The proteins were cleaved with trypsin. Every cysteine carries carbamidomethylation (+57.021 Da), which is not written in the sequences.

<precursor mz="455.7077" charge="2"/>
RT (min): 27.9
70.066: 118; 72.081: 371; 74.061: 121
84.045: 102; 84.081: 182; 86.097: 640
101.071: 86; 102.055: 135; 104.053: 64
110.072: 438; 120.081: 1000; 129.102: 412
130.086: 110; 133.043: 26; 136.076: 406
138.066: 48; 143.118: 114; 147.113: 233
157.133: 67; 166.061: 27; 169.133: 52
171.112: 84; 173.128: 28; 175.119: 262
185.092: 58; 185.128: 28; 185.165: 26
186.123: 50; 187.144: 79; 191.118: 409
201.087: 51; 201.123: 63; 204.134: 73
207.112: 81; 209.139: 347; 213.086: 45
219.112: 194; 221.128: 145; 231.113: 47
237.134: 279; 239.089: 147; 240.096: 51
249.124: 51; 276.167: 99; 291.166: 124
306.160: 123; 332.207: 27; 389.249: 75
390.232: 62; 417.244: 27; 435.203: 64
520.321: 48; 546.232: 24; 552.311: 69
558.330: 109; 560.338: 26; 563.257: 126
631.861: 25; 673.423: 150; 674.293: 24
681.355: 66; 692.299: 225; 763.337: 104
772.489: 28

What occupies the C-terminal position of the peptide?
Arginine (R).

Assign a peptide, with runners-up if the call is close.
{"FAEQEMR": 0.99}

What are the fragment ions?
| m/z | ion |
|---|---|
| 175.12 | y1 |
| 306.16 | y2 |
| 435.20 | y3 |
| 563.26 | y4 |
| 692.30 | y5 |
| 763.34 | y6 |
| 219.11 | b2 |
| 546.23 | y4-NH3 |
| 674.29 | y5-H2O |
| 191.12 | a2 |
| 84.05 | immonium E-H2O |
| 101.07 | immonium Q |
| 102.06 | immonium E |
| 104.05 | immonium M |
| 120.08 | immonium F |

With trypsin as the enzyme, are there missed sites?
Missed cleavages: none.

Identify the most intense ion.
Ion immonium F is the peak at m/z 120.081: the immonium ion of phenylalanine.